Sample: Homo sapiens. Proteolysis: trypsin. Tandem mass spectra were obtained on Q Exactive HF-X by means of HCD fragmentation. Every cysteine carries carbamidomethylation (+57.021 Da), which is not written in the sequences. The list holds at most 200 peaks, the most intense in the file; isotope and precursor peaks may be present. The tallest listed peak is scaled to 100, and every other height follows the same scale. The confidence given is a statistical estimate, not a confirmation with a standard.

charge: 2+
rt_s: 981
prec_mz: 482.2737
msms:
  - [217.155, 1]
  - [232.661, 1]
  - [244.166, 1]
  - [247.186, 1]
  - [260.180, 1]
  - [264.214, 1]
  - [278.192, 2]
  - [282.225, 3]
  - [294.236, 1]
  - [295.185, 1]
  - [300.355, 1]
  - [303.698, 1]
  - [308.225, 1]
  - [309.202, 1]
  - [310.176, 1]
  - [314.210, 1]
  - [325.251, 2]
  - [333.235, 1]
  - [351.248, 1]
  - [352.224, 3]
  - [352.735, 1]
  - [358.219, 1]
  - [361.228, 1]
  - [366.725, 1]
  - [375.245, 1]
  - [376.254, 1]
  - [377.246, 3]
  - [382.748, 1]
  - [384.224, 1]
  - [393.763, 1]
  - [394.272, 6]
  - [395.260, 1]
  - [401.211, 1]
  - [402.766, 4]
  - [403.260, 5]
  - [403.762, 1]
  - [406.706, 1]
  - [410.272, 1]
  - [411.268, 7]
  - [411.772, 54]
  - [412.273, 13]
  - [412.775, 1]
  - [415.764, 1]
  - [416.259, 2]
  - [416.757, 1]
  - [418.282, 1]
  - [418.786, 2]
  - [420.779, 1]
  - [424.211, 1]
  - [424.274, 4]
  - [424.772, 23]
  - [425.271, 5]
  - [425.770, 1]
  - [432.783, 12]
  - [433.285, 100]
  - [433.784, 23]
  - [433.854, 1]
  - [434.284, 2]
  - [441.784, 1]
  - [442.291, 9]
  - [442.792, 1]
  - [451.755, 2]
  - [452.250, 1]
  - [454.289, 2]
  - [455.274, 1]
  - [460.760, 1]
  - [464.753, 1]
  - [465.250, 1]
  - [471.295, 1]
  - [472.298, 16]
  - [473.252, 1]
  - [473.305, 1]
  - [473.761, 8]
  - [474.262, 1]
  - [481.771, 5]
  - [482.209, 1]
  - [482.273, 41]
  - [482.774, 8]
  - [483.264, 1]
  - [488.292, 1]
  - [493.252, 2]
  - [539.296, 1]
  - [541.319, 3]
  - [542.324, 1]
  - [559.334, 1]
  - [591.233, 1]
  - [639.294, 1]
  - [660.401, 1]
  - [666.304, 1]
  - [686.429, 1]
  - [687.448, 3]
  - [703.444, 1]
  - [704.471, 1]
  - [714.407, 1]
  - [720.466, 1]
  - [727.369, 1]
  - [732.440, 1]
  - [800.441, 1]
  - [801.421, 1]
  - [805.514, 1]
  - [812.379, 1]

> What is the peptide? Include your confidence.
R[Label:13C(6)]R[Label:13C(6)]S[Phospho]PPPR[Label:13C(6)]
Assignment confidence: confident, 99%

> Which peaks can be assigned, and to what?
y2-H2O at 260.180, y2 at 278.192, b2-NH3 at 308.225, b2 at 325.251, y6-H3PO4++ at 352.224, y3-NH3 at 358.219, y3 at 375.245, b3-H3PO4 at 394.272, y6++ at 401.211, precursor-H3PO4++ at 433.285, precursor-H3PO4++ iso1 at 433.784, precursor-H3PO4++ iso2 at 434.284, y4-H2O at 454.289, y4-NH3 at 455.274, y4 at 472.298, y4 iso1 at 473.305, precursor-NH3++ at 473.761, precursor-NH3++ iso1 at 474.262, precursor++ at 482.273, precursor++ iso1 at 482.774, y5-H3PO4 at 541.319, y5-H3PO4 iso1 at 542.324, y5 at 639.294, y6-H3PO4 at 703.444, y6 at 801.421

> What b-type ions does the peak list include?
b2.